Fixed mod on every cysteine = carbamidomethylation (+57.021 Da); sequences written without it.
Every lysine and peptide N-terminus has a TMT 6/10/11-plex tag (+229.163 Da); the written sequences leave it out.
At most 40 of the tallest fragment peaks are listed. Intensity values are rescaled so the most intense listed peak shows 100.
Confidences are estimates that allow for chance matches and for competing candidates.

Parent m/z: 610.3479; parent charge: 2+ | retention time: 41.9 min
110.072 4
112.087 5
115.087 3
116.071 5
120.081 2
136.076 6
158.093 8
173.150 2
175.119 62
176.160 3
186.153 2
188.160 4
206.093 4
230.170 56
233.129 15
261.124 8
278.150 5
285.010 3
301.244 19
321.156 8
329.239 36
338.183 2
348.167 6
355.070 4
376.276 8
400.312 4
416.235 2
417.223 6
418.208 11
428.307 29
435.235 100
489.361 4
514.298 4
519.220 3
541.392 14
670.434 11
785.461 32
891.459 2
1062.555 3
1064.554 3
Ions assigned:
y(1) +R 175.119
y(2) +Y 338.183
y(3) +P 435.235
y(7) 891.459
b(1) +V 329.239
b(2) +V 428.307
b(3) +I 541.392
b(4) +Q[+0.9840] 670.434
b(5) +D 785.461
y(1)-17 158.093
y(2)-17 321.156
y(3)-18 417.223
y(3)-17 418.208
a(1) 301.244
a(2) 400.312
int. PY-28 233.129
int. PY 261.124
imm(R-17) 112.087
imm(Y) 136.076
tag ion 230.170
Best candidate: VVIQ[+0.9840]DPYR
Estimated probability: 0.99
Lower-ranked matches: none close
Modifications: deamidation on Q4; Molecular formula: C53[13C]4H91N12[15N]O16; Intensity explained: 85%; Order taken from the database: none

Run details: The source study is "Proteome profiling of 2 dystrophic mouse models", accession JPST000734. The sample was sourced from Mus musculus. Recorded for this sample: strain: C57BL/6 background; material: tibialis anterior muscle; health: mixed: healthy and Duchenne muscular dystrophy models; time: 16 weeks of age; multiplexed genotypes: wild type, mdx, mdx52 (3 mice each); fraction: IEF fraction 38. Peptides were generated by digestion with trypsin. Mass spectrometer: Q Exactive. Fragmentation method: HCD.